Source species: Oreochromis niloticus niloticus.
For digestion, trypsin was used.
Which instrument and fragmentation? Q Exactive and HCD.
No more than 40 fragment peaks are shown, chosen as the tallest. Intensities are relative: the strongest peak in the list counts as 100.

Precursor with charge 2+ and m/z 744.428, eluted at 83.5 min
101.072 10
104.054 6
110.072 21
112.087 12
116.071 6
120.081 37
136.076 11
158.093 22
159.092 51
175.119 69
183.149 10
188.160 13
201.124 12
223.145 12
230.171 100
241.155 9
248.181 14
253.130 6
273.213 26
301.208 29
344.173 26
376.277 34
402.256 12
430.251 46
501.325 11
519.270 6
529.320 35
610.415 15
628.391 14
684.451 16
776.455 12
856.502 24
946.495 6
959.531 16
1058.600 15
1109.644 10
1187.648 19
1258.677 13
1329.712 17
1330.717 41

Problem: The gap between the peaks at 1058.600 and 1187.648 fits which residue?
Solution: Gap 129.048: glutamate (E), residue mass 129.043.

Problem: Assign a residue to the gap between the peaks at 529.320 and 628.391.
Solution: The gap is 99.071, which matches valine (V), residue mass 99.068.

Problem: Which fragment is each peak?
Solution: 175.119 y1+, 519.270 y4+, 959.531 y8+, 1058.600 y9+, 1187.648 y10+, 301.208 b1+, 430.251 b2+, 529.320 b3+, 628.391 b4+, 856.502 b6+, 158.093 y1-NH3+, 344.173 y2-NH3+, 1109.644 b9-H2O+, 273.213 a1+, 402.256 a2+, 501.325 a3+, 201.124 internal-IS, 112.087 imm(R-NH3), 159.092 imm(W), 230.171 cleaved tag

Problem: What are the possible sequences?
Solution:
1. [TMT6plex]-AEVVDIISAWR (confidence 99%)